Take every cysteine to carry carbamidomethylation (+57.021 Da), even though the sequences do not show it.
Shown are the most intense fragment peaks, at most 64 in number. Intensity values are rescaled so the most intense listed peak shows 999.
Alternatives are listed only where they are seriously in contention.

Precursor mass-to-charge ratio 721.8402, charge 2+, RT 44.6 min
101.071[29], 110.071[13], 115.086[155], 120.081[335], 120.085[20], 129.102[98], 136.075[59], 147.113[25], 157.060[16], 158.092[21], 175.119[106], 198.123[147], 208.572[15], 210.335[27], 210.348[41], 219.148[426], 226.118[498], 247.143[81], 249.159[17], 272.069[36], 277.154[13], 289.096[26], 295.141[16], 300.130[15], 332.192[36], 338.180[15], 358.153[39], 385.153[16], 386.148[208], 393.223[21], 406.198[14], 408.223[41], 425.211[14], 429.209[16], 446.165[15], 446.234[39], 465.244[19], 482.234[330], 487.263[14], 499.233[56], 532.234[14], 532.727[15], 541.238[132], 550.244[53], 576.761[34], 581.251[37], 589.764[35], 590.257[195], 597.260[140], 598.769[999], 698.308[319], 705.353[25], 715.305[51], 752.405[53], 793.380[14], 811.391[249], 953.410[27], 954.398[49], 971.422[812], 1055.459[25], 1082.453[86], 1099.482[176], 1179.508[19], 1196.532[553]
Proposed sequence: FVPQCLTDGSYR
Confidence: almost certain
Modifications: only the fixed ones; Formula: C63H95N17O20S; Calculated mass: 1441.6660 Da; Measured neutral mass: 1441.666 Da; Order not fixed by the main ion series: F1-V2
Fragment assignments: 101.07 -> imm(Q), 120.08 -> imm(F), 136.08 -> imm(Y), 158.09 -> y1-NH3+, 175.12 -> y1+, 198.12 -> PQ-CO internal, 219.15 -> a2+, 226.12 -> PQ internal, 247.14 -> b2+, 289.10 -> QC internal, 338.18 -> y2+, 386.15 -> PQC internal, 406.20 -> y7++, 425.21 -> y3+, 482.23 -> y4+, 499.23 -> PQCL internal, 541.24 -> y9-H2O++, 550.24 -> y9++, 589.76 -> y10-H2O++, 590.26 -> y10-NH3++, 597.26 -> y5+, 598.77 -> y10++, 698.31 -> y6+, 715.31 -> PQCLTD internal, 793.38 -> y7-H2O+, 811.39 -> y7+, 953.41 -> y8-H2O+, 954.40 -> y8-NH3+, 971.42 -> y8+, 1082.45 -> y9-NH3+, 1099.48 -> y9+, 1179.51 -> y10-NH3+, 1196.53 -> y10+

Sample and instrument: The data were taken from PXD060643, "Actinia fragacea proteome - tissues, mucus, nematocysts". The sample was obtained from Actinia fragacea. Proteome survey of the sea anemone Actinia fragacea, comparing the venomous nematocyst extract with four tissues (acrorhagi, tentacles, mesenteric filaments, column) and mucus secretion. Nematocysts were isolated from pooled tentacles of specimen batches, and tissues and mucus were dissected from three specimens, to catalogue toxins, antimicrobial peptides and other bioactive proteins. Recorded for this sample: material: nematocysts; extract: SDT buffer protein extract, trypsin digest. Enzyme: trypsin. Data were collected on Q Exactive HF.